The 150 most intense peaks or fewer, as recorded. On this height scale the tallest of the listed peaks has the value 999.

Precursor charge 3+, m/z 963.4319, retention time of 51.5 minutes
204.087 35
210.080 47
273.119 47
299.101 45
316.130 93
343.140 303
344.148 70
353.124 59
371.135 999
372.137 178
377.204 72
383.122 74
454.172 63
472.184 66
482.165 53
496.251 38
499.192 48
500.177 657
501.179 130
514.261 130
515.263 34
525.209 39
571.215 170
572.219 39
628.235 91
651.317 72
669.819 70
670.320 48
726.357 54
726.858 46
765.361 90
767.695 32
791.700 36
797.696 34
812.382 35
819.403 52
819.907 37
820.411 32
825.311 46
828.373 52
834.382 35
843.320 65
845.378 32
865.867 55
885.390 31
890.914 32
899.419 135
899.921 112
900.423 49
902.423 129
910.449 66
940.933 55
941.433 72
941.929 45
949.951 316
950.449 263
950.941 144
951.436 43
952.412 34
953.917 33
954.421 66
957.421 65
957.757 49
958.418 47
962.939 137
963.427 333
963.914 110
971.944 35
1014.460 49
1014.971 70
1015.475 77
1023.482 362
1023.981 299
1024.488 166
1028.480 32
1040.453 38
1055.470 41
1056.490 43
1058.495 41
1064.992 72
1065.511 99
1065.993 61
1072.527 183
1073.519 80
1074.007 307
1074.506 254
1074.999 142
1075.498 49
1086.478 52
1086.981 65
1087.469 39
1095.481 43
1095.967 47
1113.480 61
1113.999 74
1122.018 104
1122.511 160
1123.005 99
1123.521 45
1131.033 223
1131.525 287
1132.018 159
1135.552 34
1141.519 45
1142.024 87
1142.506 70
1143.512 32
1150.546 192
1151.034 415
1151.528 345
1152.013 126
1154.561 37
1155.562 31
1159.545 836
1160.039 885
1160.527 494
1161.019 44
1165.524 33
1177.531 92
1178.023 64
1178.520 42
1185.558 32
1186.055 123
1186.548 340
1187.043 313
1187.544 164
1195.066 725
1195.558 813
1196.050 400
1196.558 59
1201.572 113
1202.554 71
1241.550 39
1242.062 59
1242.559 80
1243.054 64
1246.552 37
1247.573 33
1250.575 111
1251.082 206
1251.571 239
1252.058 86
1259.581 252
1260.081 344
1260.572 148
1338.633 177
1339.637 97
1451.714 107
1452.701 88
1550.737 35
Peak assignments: y3 +TEK 377.20 | y4 +H 514.26 | y5 +H 651.32 | y6 +N 765.36 | y7 +H 902.42 | y9 +GL 1072.53 | y10 +E 1201.57 | y11 +H 1338.63 | y11++ 669.82 | y12 +L 1451.71 | y12++ 726.36 | y14++ +SV 819.40 | y15++ +C(cam) 899.42 | y16++ +T 949.95 | y17++ +F 1023.48 | y18++ +T 1074.01 | y19++ +N 1131.03 | y20++ +G 1159.55 | y21++ +A 1195.07 | y22++ +E 1259.58 | b3 +SN(-nh3)W 371.14 | b4 +E 500.18 | b5 +A 571.22 | b6 +G 628.24 | b8 +NT 843.32 | y4-H2O 496.25 | y7-NH3 885.39 | y15-NH3++ 890.91 | y16-H2O++ 940.93 | y16-NH3++ 941.43 | y17-NH3++ 1014.97 | y18-H2O++ 1064.99 | y19-H2O++ 1122.02 | y19-NH3++ 1122.51 | y20-H2O++ 1150.55 | y20-NH3++ 1151.03 | y21-H2O++ 1186.06 | y21-NH3++ 1186.55 | y22-H2O++ 1250.58 | y22-NH3++ 1251.08 | b3-H2O 353.12 | b4-H2O 482.17 | b8-H2O 825.31 | a3 343.14 | a4 472.18 | precursor-H2O+++ 957.42 | precursor+++ 963.43 | int(GNT) 273.12 | int(WE) 316.13 | b3 isotope 372.14 | b4 isotope 501.18 | y4 isotope 515.26 | b5 isotope 572.22 | y11++ isotope 670.32 | y12++ isotope 726.86 | y14++ isotope 819.91 | y14++ 2nd isotope 820.41 | y15++ isotope 899.92 | y15++ 2nd isotope 900.42 | y16-NH3++ isotope 941.93 | y16++ isotope 950.45 | precursor-H2O+++ isotope 957.76 | y17-NH3++ isotope 1015.48 | y17++ isotope 1023.98 | y17++ 2nd isotope 1024.49 | y18++ isotope 1074.51 | y18++ 2nd isotope 1075.00 | y18++ 3rd isotope 1075.50 | y19-NH3++ isotope 1123.01 | y20-NH3++ isotope 1151.53 | y20++ isotope 1160.04 | y21-NH3++ isotope 1187.04 | y21-NH3++ 2nd isotope 1187.54 | y21++ isotope 1195.56 | y21++ 2nd isotope 1196.05 | y21++ 3rd isotope 1196.56 | y22++ isotope 1260.08 | y22++ 2nd isotope 1260.57 | y11 isotope 1339.64
Assignment: SN(-nh3)WEAGNTFTC(cam)SVLHEGLHNHHTEK, probability 70%

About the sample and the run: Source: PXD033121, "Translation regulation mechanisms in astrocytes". Organism of origin: Mus musculus. Proteins were digested with trypsin. Fragmentation was carried out by HCD, with Q Exactive HF as the instrument.